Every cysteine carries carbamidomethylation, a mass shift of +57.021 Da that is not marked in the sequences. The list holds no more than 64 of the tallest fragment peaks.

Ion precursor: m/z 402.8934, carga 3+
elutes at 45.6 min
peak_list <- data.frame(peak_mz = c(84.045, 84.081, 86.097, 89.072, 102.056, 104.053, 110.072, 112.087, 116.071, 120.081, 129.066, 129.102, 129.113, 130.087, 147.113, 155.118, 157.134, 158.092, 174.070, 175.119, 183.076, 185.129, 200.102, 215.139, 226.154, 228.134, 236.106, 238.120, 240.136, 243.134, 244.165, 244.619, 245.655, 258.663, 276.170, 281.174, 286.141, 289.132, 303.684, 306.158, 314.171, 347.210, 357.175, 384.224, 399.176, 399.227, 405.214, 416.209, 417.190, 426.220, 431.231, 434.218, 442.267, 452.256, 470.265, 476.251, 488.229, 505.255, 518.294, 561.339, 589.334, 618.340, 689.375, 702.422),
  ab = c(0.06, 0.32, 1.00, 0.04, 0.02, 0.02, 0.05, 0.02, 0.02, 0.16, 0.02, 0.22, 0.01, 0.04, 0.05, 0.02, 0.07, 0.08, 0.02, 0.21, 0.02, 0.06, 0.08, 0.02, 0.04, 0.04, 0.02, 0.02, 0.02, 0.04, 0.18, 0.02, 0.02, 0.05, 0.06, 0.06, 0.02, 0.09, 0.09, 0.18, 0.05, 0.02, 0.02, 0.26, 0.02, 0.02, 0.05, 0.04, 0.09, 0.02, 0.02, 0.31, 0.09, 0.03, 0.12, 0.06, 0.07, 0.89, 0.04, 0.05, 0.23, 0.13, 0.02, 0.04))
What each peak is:
m/z 86.097: immonium L/I
m/z 505.255: y4
m/z 84.081: immonium K-NH3
m/z 434.218: y3
m/z 384.224: internal-AIAQ
m/z 589.334: b5
m/z 175.119: y1
m/z 306.158: y2
m/z 120.081: immonium F
m/z 618.340: y5
m/z 442.267: internal-KELA
m/z 417.190: y3-NH3
m/z 289.132: y2-NH3
m/z 158.092: y1-NH3
m/z 200.102: internal-AQ
m/z 488.229: y4-NH3
m/z 157.134: internal-LA-CO
m/z 84.045: immonium E-H2O
m/z 276.170: b2
m/z 185.129: internal-LA
m/z 405.214: b3
m/z 561.339: a5
m/z 314.171: internal-ELA
m/z 702.422: b6
m/z 416.209: y3-H2O
m/z 518.294: b4
m/z 243.134: internal-EL
m/z 104.053: immonium M
m/z 102.056: immonium E
m/z 112.087: immonium R-NH3
m/z 215.139: internal-EL-CO
m/z 244.619: y4-NH3(2+)
m/z 689.375: y6
m/z 129.113: immonium R
Top candidate: FKELAIAQMR (98%)
Chemical formula: C54H91N15O14S | Error: -0.6 ppm | Explained intensity: 78% | Cleavages seen: 8 of 9 | Protein match: Aminopeptidase (pepC, Q8DVL5) | Protein positions: 300-309 | Taxon: Streptococcus mutans | Observed mass: 1205.658 Da

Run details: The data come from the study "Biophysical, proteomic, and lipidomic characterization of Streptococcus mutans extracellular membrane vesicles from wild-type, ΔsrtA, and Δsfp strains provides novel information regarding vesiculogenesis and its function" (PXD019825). Species sampled: Streptococcus mutans serotype C. Recorded for this sample: material: cytoplasmic membrane; medium: Terleckyj defined medium; genotype: wild type. The protease used was trypsin. Analysis was carried out on Q Exactive HF.